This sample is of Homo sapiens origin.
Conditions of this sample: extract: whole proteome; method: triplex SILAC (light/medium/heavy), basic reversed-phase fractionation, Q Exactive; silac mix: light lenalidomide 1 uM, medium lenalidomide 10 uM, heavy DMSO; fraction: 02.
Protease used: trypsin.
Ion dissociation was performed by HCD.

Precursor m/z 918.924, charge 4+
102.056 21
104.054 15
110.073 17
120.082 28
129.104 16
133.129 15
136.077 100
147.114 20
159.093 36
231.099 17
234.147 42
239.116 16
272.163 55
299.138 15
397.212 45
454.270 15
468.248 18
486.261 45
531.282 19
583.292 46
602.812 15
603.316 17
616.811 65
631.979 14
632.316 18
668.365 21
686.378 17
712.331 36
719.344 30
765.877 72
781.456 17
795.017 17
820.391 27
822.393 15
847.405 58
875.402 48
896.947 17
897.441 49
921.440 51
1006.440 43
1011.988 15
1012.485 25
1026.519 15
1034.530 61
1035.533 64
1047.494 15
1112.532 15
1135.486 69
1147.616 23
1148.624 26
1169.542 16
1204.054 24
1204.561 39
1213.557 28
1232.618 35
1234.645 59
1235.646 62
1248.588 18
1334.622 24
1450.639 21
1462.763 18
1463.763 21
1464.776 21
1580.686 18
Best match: ARDKNGQEGYIPSNYVTEAEDSIEMYEWYSK
Reliability: secure, 99%
Mods: none; Share of listed intensity explained: 52%; Protein's organism: Homo sapiens; Precursor neutral mass: 3671.667 Da
Assignments:
mz,ion
136.077,immonium Y
765.877,b14(2+)
1135.486,y8
616.811,b11(2+)
847.405,b15(2+)
875.402,y6
583.292,y4
397.212,y3
1006.440,y7
234.147,y2
1204.561,b22-NH3(2+)
159.093,immonium W
712.331,y5
1232.618,b11
1012.485,b18(2+) 13C
1204.054,b22-H2O(2+)
1450.639,y11
102.056,immonium E
147.114,y1
632.316,b17(3+) 13C
1248.588,y9
231.099,int TE
896.947,b16(2+)
129.104,y1-H2O
1169.542,b21(2+)
1011.988,b18(2+)
299.138,int PSN
104.054,immonium M
1047.494,b19(2+)
631.979,b17(3+)